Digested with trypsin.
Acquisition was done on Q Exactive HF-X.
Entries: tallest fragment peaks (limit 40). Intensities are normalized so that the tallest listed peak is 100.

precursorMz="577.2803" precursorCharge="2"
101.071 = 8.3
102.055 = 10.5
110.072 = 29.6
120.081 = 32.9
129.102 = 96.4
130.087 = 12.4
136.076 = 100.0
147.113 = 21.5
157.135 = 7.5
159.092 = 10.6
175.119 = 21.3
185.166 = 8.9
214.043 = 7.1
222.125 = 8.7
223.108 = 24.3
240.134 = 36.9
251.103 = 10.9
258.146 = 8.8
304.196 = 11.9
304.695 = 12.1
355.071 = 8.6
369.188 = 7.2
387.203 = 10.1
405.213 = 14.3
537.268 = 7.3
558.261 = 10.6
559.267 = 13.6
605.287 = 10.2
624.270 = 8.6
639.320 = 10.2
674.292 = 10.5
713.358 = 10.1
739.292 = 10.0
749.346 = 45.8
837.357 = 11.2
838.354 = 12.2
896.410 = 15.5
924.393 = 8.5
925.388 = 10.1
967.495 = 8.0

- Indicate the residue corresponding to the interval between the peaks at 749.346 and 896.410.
  The difference is 147.064, which corresponds to phenylalanine (F), residue mass 147.068.

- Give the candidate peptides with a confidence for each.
  * EKFPDENFK [high]

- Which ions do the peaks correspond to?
  m/z 129.102: y1-H2O+
m/z 749.346: y6+
m/z 240.134: b2-H2O+
m/z 120.081: imm. F
m/z 147.113: y1+
m/z 896.410: y7+
m/z 405.213: b3+
m/z 130.087: y1-NH3+
m/z 102.055: a1+
m/z 387.203: b3-H2O+
m/z 258.146: b2+
m/z 537.268: y4+

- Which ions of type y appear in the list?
  y1, y4, y6 and y7.